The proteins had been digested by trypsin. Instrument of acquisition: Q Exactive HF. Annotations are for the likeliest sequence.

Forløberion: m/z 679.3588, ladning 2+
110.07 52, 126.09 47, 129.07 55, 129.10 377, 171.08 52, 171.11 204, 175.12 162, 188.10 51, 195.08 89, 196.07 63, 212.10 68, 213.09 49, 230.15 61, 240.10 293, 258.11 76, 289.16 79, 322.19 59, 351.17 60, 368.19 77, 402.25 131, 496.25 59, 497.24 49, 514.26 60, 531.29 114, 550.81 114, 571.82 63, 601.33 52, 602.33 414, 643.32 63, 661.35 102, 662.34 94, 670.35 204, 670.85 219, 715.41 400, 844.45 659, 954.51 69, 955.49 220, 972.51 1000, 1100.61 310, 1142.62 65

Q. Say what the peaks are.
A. 129.07 is a1, 175.12 is y1, 230.15 is internal-TK, 240.10 is b2-H2O, 258.11 is b2, 289.16 is y2, 368.19 is b3-H2O, 402.25 is y3, 496.25 is b4-H2O, 514.26 is b4, 531.29 is y4, 550.81 is y9^2, 601.33 is y10^2, 602.33 is y5, 670.35 is precursor-H2O^2, 670.85 is precursor-NH3^2, 715.41 is y6, 844.45 is y7, 954.51 is y8-H2O, 955.49 is y8-NH3, 972.51 is y8, 1100.61 is y9

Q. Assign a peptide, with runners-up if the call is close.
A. [Acetyl]-NTKQEIAEINR (90%)

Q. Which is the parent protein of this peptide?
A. Keratin, type II cytoskeletal 6A (KRT6A, P02538), residues 376 to 386 (other genes whose proteins hold it: 2).

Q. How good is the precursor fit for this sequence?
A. From the calculated m/z, 679.3571, an error of +2.4 ppm follows.